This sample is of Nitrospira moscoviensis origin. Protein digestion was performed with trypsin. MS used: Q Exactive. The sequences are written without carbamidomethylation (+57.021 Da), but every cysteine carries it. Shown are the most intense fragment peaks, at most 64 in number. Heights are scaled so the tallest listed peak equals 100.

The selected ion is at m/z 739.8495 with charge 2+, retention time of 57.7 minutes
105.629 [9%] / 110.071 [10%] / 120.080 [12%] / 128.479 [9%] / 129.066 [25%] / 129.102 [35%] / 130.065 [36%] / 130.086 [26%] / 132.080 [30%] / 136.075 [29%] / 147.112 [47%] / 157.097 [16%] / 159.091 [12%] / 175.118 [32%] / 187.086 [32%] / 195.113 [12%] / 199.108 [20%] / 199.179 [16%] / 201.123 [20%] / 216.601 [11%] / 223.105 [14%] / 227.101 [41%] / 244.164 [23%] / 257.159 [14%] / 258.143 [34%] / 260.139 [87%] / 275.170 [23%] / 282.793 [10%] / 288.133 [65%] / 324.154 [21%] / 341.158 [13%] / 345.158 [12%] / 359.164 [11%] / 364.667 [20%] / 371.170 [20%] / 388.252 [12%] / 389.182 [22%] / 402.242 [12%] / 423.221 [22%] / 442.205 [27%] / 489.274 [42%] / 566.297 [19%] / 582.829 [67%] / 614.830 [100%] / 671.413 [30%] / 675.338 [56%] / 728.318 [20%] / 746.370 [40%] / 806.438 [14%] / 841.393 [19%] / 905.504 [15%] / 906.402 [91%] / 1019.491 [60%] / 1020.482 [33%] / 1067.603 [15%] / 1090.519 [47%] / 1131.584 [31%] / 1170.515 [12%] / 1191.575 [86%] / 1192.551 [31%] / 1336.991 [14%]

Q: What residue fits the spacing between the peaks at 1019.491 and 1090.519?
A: The gap equals 71.028 and corresponds to alanine (A), which has a residue mass of 71.037.

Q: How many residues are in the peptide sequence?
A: The peptide has 14 residues.

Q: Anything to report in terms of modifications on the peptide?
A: None.

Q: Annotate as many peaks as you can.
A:
ion	m/z
y1 +R	175.12
y4 +GIG	402.24
y5 +S	489.27
y7 +GE	675.34
y8 +A	746.37
y9 +C	906.40
y10 +L	1019.49
y11 +A	1090.52
y12 +T	1191.58
b2 +TW	288.13
b3 +T	389.18
b3-H2O	371.17
b4-H2O	442.21
a2	260.14
internal-SGI	258.14
internal-ALC	345.16
immonium W	159.09

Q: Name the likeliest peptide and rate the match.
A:
  TWTALCAGESGIGR - fairly high

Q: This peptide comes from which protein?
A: 3-oxoacyl-[acyl-carrier-protein] synthase 2 (fabF, A0A0K2G906), residues 27 to 40.

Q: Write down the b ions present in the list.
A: b2 and b3.

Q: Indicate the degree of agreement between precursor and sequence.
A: Theoretical m/z = 739.8565, thus error = -9.4 ppm.